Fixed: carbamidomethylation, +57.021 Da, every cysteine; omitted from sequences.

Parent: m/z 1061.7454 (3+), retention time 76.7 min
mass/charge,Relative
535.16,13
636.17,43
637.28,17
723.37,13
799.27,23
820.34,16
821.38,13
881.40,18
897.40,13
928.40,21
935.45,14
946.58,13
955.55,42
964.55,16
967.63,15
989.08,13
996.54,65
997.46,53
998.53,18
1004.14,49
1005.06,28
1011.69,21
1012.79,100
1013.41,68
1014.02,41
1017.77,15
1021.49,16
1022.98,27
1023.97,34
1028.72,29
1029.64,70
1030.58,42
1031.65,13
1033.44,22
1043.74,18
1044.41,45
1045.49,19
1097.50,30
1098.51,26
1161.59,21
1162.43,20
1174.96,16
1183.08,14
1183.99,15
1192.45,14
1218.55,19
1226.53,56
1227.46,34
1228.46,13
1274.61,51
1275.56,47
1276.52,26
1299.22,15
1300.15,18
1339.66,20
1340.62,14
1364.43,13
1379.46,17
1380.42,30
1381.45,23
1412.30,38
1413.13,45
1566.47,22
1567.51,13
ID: M[Oxidation]NVPETMNEVLDM[Oxidation]S[Phospho]DDEGEDAITGDTDK
How sure: possible
Competing matches: MNVPETM[Oxidation]NEVLDM[Oxidation]S[Phospho]DDEGEDAITGDTDK, possible
Localization is not certain.
Observed mass: 3182.214 Da
Marked peaks under the best match:
535.16: y5+
636.17: y6+
637.28: y6+ 13C
820.34: y8+
935.45: y9+
955.55: y17++
967.63: b16++
1011.69: b18-H3PO4++ or y18++
1022.98: b17-H2O++
1044.41: b9-H2O+
1045.49: b9-H2O+ 13C
1161.59: b10+
1183.08: y21++
1274.61: b11+ or b22++
1299.22: y23++
1412.30: y25++

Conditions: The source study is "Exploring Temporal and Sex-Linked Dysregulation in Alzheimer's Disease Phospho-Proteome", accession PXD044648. Taxon: Mus musculus. Sample conditions: material: hippocampus; time: 9 months of age; extract: TiO2-enriched phosphopeptides. Digested with trypsin. Mass spectrometer LTQ Orbitrap Elite, fragmentation CID. MS2 resolution: low (0.5 m/z tolerance).